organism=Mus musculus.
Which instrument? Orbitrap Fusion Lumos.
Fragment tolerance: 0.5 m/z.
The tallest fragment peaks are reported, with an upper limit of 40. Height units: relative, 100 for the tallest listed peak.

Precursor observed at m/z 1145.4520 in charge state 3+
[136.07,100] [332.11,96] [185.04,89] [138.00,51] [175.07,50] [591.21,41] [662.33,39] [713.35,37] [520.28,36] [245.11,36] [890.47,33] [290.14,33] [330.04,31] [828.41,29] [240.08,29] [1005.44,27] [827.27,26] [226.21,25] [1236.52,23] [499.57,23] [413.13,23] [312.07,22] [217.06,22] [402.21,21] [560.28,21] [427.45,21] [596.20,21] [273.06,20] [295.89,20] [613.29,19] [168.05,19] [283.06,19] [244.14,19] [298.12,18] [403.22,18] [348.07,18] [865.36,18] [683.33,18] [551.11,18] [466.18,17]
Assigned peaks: nothing assigned
Candidates: no peptide assigned
Neutral mass: 3433.334 Da